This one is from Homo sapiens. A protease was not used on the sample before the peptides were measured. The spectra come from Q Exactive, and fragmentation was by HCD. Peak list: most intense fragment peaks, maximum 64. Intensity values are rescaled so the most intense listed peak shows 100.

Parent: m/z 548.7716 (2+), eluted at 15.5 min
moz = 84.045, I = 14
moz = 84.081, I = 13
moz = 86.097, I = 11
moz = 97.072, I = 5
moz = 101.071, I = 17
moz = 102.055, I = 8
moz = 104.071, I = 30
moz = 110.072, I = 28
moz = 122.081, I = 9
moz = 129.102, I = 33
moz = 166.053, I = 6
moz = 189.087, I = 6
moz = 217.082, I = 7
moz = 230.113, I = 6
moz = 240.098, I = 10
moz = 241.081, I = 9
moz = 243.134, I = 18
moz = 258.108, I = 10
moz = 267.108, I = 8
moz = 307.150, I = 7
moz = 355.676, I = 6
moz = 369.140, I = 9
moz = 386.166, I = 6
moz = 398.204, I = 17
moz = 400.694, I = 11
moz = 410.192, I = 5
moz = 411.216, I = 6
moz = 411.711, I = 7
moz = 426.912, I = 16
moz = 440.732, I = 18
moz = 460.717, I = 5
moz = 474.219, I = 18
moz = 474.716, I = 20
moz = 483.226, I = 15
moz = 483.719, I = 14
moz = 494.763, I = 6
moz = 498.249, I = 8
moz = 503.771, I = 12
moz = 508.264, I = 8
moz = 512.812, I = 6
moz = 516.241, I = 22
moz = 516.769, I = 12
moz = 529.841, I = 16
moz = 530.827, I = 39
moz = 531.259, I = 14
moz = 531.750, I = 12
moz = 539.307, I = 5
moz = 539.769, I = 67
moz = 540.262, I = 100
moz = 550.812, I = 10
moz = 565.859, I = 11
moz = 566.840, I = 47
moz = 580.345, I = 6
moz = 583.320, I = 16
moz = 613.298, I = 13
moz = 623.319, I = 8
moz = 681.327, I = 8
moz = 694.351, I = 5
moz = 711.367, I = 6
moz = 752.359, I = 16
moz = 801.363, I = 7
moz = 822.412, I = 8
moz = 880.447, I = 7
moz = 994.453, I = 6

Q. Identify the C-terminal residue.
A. That is leucine or isoleucine (L/I).

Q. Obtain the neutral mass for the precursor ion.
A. From (m/z − 1.00728) × 2 we get 1095.529 Da.

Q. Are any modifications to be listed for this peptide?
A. No reportable modification.

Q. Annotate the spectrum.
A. y3 +HEL = 398.204; y5 +GK = 583.320; b2 +QE = 258.108; b3 +Q = 386.166; b8 2+ = 483.226; y2-H2O = 243.134; y6-NH3 = 694.351; y7-NH3 = 822.412; y7-H2O 2+ = 411.216; y7-NH3 2+ = 411.711; b2-H2O = 240.098; b2-NH3 = 241.081; b3-NH3 = 369.140; b6-H2O = 681.327; b7-NH3 2+ = 410.192; b8-H2O 2+ = 474.219; b8-NH3 2+ = 474.716; a1 = 101.071; a2 = 230.113; p-H2O 2+ = 539.769; p-NH3 2+ = 540.262; int. HE = 267.108; imm(E-H2O) = 84.045; imm(K-NH3) = 84.081; imm(L/I) = 86.097; imm(E) = 102.055; imm(H) = 110.072

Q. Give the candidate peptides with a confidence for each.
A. QEQQGKHEL
Assignment confidence: 0.99